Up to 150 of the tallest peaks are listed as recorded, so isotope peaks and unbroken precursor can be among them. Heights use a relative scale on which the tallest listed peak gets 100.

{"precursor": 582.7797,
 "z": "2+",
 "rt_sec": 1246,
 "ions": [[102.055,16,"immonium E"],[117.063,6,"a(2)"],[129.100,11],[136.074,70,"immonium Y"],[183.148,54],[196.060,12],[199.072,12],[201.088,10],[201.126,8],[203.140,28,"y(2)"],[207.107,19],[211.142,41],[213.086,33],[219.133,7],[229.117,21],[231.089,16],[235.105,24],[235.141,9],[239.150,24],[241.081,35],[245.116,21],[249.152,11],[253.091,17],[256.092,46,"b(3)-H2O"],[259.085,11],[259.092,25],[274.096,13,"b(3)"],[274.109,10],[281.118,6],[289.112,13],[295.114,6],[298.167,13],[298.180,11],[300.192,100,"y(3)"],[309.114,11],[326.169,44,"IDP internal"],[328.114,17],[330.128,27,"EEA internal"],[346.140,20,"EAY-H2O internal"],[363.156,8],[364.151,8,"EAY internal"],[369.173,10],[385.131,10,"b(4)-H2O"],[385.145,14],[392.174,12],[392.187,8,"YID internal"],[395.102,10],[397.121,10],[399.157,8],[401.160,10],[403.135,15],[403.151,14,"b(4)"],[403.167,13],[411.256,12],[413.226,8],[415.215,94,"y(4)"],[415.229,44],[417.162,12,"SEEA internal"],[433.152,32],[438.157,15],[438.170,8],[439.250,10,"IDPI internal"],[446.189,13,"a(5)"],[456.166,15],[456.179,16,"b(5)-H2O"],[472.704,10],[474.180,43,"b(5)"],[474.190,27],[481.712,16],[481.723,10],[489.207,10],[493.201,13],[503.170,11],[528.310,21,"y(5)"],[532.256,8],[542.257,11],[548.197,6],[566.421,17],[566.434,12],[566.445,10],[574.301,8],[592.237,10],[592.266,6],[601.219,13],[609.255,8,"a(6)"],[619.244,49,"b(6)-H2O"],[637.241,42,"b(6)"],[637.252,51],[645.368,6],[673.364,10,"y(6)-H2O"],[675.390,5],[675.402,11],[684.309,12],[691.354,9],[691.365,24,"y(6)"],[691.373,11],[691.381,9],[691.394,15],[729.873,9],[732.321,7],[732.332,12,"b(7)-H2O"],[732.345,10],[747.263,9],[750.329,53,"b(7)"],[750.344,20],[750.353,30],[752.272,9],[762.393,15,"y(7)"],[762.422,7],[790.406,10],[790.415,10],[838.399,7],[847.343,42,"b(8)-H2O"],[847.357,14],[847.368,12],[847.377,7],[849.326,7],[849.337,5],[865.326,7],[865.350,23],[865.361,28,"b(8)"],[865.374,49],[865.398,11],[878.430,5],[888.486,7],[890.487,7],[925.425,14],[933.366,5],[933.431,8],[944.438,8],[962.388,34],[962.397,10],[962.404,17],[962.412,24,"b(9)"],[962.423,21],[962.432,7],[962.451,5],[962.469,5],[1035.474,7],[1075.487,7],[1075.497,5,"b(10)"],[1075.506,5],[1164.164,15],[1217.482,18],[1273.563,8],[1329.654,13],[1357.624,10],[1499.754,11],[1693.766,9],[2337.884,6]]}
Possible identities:
- GSEEAYIDPIA [firm]
Modified residues: none
Chemical formula: C51H77N11O20
Mass error: +8.8 ppm
Share of listed intensity explained: 37%
Cleavages seen: 8 of 10
Organism: Homo sapiens

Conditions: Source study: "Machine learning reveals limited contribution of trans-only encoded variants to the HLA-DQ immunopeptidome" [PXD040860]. Sample: Homo sapiens. The sample: run type: fraction series; strain: IHW09061; material: HLA-homozygous B lymphoblastoid cells; medium: RPMI with 15% fetal bovine serum and sodium pyruvate; extract: HLA-DQ-bound peptides (SPVL3 antibody affinity eluate); fraction: RP-HPLC fraction 21. Digestion enzyme: none used. Measurements were performed with TripleTOF 5600 as the instrument.